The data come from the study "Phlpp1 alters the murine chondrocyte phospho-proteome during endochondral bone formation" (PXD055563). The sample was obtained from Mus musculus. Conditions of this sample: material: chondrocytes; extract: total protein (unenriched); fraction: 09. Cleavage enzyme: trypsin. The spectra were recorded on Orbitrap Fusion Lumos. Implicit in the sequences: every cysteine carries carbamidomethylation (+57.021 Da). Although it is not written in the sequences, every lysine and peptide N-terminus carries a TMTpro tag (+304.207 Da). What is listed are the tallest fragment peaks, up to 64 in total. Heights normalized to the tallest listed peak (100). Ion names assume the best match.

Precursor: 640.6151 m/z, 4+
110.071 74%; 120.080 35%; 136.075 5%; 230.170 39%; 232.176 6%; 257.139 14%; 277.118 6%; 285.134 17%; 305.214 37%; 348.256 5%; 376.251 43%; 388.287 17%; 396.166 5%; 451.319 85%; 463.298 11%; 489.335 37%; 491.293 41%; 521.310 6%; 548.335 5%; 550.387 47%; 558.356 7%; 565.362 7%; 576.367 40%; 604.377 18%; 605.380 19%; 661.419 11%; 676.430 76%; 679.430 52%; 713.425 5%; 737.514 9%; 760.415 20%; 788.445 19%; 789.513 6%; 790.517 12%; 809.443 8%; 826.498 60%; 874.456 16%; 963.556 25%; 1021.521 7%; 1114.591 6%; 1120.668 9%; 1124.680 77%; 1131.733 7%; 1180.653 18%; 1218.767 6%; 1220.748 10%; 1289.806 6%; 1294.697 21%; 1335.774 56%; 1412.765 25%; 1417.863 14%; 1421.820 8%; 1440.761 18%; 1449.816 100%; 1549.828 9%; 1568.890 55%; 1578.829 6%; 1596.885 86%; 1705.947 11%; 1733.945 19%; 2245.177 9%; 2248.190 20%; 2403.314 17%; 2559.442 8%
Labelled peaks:
  1449.816 b8+
  1596.885 b9+
  451.319 y1+
  110.071 Imm-H
  826.498 y4+
  1335.774 b7+
  1568.890 a9+
  679.430 y3+
  550.387 y2+
  376.251 b1+
  576.367 b3+
  489.335 b2+
  305.214 cleaved tag
  120.080 Imm-F
  963.556 y5+
  760.415 int(PDKD)
  1733.945 b10+
  788.445 b5+
  285.134 int(FH)
  874.456 int(PDKDN)
  257.139 int(FH-CO)
  1705.947 a10+
  661.419 y3-H2O+
  1220.748 b6+
  2559.442 precursor+
  809.443 int(KDNF)
  1421.820 a8+
  1021.521 int(PDKDNF)
  558.356 b3-H2O+
  277.118 int(FE)
  548.335 int(DK)
  348.256 a1+
ID: AISPDKDNFHFEVK, probability 99%
PTMs: only the fixed ones
Chemical formula: C99[13C]21H186N22[15N]6O32
Backbone bonds with an ion: 12 of 13